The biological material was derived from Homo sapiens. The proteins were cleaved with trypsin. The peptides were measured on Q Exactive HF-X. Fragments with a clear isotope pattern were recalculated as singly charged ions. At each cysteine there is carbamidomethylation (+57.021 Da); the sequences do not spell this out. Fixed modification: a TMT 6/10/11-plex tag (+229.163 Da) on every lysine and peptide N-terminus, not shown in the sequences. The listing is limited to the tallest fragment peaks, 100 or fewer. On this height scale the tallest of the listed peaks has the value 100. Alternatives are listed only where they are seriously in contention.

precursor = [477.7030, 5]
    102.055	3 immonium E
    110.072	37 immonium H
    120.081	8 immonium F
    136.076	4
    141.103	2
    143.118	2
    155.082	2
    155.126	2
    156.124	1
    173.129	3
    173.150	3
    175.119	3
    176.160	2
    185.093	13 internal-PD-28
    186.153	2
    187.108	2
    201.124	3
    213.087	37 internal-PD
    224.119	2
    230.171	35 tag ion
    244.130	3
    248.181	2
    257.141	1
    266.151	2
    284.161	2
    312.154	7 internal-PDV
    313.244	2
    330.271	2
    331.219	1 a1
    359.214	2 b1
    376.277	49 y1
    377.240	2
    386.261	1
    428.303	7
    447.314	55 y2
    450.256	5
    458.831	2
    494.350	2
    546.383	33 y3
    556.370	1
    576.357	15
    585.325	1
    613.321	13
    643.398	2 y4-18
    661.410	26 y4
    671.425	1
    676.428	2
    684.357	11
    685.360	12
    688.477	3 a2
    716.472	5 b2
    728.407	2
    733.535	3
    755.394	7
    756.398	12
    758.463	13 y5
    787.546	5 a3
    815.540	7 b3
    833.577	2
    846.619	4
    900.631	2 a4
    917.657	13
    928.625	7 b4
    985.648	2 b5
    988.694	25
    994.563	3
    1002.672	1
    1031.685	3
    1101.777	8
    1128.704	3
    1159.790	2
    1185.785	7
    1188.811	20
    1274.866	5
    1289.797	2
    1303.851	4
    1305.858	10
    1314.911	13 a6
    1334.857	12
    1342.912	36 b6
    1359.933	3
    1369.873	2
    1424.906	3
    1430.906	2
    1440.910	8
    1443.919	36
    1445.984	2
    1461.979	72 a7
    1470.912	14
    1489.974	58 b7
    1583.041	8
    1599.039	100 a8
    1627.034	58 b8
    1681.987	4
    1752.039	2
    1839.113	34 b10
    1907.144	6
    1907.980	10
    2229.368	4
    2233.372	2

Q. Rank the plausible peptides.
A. EKVLGKFHPDVAK
Match probability: 0.99

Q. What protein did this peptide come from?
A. Kinesin light chain 2 (KLC2, Q9H0B6), residues 313 to 325.